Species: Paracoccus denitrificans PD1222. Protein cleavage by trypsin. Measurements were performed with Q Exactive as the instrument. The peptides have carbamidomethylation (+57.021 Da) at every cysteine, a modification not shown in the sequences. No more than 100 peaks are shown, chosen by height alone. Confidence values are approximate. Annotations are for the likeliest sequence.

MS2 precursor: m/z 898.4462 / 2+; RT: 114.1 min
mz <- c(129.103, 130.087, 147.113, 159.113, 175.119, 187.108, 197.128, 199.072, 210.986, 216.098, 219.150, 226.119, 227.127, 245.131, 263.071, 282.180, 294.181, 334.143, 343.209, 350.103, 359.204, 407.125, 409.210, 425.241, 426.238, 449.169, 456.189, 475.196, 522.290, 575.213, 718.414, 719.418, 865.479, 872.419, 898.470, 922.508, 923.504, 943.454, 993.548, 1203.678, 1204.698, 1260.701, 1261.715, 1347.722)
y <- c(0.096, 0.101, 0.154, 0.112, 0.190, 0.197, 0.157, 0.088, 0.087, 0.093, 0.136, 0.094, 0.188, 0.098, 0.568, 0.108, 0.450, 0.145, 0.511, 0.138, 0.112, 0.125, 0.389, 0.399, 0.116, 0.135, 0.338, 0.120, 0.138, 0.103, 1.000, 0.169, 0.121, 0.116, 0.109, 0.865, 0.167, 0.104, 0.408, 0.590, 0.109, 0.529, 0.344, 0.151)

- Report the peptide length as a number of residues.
  The peptide has 17 residues.

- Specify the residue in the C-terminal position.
  Lysine, K.

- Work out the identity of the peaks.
  147.113 y1 +K, 294.181 y2 +F, 409.210 y3 +D, 522.290 y4 +I, 718.414 y6 +PV, 865.479 y7 +F, 922.508 y8 +G, 993.548 y9 +A, 1203.678 y11 +PL, 1260.701 y12 +G, 1347.722 y13 +S, 187.108 b2 +SV, 334.143 b3 +M(ox), 449.169 b4 +D, 129.103 y1-H2O, 130.087 y1-NH3, 575.213 b6-H2O, 159.113 a2, 197.128 internal PV, 245.131 internal FP, 263.071 internal M(ox)D, 282.180 internal PLA, 350.103 internal M(ox)DS, 407.125 internal M(ox)DSG, 425.241 internal PVID, 719.418 y6 isotope, 923.504 y8 isotope, 1261.715 y12 isotope

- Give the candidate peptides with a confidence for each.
  1. SVM(ox)DSGPLAGFPVIDFK, fairly confident, 90%

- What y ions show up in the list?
  y1, y2, y3, y4, y6, y7, y8, y9, y11, y12 and y13.

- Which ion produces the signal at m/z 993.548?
  The ion observed at m/z 993.548 is y9. It represents the last 9 residues (AGFPVIDFK), charge 1+.

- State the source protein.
  Elongation factor G (fusA, A1B023), residues 563 to 579.